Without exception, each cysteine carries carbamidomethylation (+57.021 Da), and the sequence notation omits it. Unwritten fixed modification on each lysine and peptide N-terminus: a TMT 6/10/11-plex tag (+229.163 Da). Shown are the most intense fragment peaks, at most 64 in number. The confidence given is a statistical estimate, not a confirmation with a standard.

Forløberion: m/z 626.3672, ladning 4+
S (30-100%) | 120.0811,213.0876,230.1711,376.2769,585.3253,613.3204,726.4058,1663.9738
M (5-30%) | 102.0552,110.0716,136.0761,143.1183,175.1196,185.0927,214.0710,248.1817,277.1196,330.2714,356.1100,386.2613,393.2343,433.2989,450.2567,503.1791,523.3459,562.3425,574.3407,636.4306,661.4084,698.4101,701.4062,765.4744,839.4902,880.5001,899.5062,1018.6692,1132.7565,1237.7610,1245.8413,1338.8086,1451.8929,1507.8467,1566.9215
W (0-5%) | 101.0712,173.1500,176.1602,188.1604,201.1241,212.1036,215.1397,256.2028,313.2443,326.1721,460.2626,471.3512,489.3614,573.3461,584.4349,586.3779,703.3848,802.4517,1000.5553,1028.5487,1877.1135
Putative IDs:
1) YGYILPDITKDELFK | 99%
PTMs: only the fixed ones; Molecular formula: C111[13C]12H191N20[15N]3O31; Monoisotopic mass: 2501.4390 Da; Precursor mass error: +0.3 ppm; Explained intensity: 75%; Bond coverage: 14 of 14; Taxon: Homo sapiens; Measured neutral mass: 2501.440 Da; Order not fixed by the main ion series: none
Fragment ions:
| m/z | ion |
|---|---|
| 102.0552 | immonium E |
| 120.0811 | immonium F |
| 136.0761 | immonium Y |
| 185.0927 | PD-CO internal |
| 213.0876 | PD internal |
| 215.1397 | IT internal |
| 230.1711 | intact tag |
| 326.1721 | LPD internal |
| 376.2769 | y1 |
| 393.2343 | b1 |
| 450.2567 | b2 |
| 523.3459 | y2 |
| 574.3407 | TKD internal |
| 585.3253 | a3 |
| 613.3204 | b3 |
| 636.4306 | y3 |
| 698.4101 | a4 |
| 703.3848 | TKDE internal |
| 726.4058 | b4 |
| 765.4744 | y4 |
| 839.4902 | b5 |
| 880.5001 | y5 |
| 899.5062 | PDITKD internal |
| 1237.7610 | y6 |
| 1338.8086 | y7 |
| 1451.8929 | y8 |
| 1566.9215 | y9 |
| 1663.9738 | y10 |

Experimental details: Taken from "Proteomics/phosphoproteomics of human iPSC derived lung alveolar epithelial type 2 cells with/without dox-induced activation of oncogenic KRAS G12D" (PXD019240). The sample under study is from Homo sapiens. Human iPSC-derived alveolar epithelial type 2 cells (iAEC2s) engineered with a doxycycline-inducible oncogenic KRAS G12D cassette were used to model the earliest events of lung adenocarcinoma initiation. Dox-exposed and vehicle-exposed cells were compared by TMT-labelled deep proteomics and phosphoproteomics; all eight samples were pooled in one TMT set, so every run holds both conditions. Conditions of this sample: strain: iPSC line with NKX2-1 GFP and SFTPC tdTomato reporters; material: iPSC-derived alveolar epithelial type 2 cells; genotype: doxycycline-inducible KRAS G12D in AAVS1; extract: whole proteome; tmt mix: doxycycline vs vehicle. For digestion, trypsin was used. What were the spectra measured on? Q Exactive HF-X. Peaks come from MaxQuant's processed lists, in which most multiply charged fragments are given as 1+.